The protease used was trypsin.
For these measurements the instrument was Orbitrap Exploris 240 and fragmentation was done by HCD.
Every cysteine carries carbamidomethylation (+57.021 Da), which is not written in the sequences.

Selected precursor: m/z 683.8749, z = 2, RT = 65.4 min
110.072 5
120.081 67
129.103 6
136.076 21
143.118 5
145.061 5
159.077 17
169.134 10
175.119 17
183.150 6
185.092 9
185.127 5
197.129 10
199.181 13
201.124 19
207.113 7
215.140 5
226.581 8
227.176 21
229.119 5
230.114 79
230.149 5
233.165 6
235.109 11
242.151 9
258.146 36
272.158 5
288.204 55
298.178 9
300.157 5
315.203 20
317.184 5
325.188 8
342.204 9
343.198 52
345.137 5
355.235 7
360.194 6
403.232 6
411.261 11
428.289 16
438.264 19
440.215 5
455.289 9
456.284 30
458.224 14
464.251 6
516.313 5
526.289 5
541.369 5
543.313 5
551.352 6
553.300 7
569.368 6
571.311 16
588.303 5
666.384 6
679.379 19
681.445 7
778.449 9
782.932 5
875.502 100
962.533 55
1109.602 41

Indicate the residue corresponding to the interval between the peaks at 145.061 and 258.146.
Gap 113.085: leucine or isoleucine (L/I), residue mass 113.084.

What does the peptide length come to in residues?
A total of 12 residues.

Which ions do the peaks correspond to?
175.12: y1 +R, 288.20: y2 +L, 403.23: y3 +D, 516.31: y4 +I, 679.38: y5 +Y, 778.45: y6 +V, 875.50: y7 +P, 962.53: y8 +S, 1109.60: y9 +F, 145.06: b2 +SG, 258.15: b3 +I, 230.15: a3, 169.13: internal PV-28, 185.09: internal SP, 197.13: internal PV, 201.12: internal ID-28, 207.11: internal FS-28, 229.12: internal ID, 235.11: internal FS, 342.20: internal IDL, 360.19: internal PVY, 588.30: internal PVYID, 120.08: imm F, 136.08: imm Y

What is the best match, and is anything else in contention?
SGIFSPVYIDLR (prob. 0.99)

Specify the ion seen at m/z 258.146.
Identity of m/z 258.146: b3 - the first 3 residues (SGI), charge 1+.

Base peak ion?
What appears at m/z 875.502 is y7, namely the last 7 residues (PVYIDLR), charge 1+.

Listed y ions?
y1, y2, y3, y4, y5, y6, y7, y8 and y9.